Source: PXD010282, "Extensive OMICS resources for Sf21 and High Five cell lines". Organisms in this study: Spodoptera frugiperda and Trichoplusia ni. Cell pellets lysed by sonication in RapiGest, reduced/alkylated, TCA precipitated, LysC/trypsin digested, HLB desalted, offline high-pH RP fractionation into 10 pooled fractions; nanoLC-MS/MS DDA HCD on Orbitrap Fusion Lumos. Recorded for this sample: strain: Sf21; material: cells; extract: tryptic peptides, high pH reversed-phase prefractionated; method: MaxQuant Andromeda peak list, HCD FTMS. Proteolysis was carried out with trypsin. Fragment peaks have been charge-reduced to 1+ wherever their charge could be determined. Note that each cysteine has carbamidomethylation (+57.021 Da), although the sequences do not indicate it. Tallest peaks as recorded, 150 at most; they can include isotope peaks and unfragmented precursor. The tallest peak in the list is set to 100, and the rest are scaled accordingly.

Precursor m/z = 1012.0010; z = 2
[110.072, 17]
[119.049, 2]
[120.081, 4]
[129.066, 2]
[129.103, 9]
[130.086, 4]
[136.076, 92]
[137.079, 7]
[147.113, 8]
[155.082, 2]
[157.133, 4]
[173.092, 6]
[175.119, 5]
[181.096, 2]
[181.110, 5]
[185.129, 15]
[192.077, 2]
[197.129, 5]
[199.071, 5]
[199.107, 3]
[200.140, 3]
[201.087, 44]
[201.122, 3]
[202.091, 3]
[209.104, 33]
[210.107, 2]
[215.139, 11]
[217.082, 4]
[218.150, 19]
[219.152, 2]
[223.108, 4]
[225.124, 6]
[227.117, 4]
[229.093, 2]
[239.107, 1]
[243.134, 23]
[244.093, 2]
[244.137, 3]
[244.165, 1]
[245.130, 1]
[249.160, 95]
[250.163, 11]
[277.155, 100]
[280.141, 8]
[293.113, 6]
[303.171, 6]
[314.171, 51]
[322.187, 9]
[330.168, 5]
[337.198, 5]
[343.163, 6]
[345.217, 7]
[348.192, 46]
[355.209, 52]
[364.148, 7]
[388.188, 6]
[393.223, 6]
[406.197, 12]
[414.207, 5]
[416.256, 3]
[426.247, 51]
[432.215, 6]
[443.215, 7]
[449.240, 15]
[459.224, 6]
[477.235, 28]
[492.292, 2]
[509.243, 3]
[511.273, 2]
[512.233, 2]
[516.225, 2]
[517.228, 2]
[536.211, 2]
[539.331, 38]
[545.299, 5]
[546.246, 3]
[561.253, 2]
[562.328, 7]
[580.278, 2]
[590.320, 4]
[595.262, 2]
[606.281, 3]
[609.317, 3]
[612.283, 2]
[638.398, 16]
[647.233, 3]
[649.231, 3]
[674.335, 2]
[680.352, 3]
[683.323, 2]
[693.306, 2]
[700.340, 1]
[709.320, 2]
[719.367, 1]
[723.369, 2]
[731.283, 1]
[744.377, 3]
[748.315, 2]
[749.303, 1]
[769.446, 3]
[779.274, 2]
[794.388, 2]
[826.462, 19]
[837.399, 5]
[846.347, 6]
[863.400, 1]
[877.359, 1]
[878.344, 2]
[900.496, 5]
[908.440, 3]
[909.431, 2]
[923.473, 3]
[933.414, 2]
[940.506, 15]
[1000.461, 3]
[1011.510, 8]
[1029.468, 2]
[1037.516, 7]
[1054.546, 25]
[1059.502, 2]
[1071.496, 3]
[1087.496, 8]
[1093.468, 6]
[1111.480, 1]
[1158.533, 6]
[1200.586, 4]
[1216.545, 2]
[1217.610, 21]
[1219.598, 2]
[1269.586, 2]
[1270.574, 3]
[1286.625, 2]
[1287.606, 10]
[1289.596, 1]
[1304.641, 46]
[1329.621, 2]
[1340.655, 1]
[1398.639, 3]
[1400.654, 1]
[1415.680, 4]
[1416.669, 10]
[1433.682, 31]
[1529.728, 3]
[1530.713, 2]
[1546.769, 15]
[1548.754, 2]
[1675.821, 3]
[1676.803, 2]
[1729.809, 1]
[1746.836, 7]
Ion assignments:
110.072 Imm-H
129.103 y1-H2O
130.086 y1-NH3
136.076 Imm-Y
137.079 Imm-Y 13C
147.113 y1
157.133 int(LA-CO)
173.092 int(AE-CO)
181.110 int(AH-CO)
185.129 int(LA)
199.071 int(ES-H2O)
200.140 y2-H2O
201.087 int(AE)
201.122 y2-NH3
202.091 int(AE) 13C
209.104 int(AH)
210.107 int(AH) 13C
215.139 int(EL-CO)
217.082 int(ES)
218.150 y2
219.152 y2 13C
225.124 int(EL-H2O)
229.093 int(NN)
243.134 int(EL)
244.137 int(EL) 13C
249.160 a2
250.163 a2 13C
277.155 b2
280.141 int(AHA)
314.171 int(LAE)
322.187 int(LAH)
330.168 int(LES)
337.198 y3-H2O
348.192 b3
355.209 y3
393.223 int(LAHA)
426.247 y4
443.215 int(AELE)
449.240 a4
459.224 b4-H2O
477.235 b4
539.331 y5
562.328 a5
590.320 b5
638.398 y6
719.367 b6
769.446 y7
826.462 y8
923.473 y9-NH3
940.506 y9
1037.516 y10-NH3
1054.546 y10
1200.586 y11-NH3
1217.610 y11
1286.625 y12-H2O
1287.606 y12-NH3
1304.641 y12
1415.680 y13-H2O
1416.669 y13-NH3
1433.682 y13
1546.769 y14
1675.821 y15
1729.809 y16-NH3
1746.836 y16
Putative IDs:
* YLAELESYNNGMVLAHAK, probability 0.99
Mods: none
Elemental formula: C90H139N23O28S
Calculated monoisotopic mass: 2021.9881 Da
Error: -0.3 ppm
Share of listed intensity explained: 81%
Cleavages seen: 16 of 17
Residues whose order the peaks leave open: Y1-L2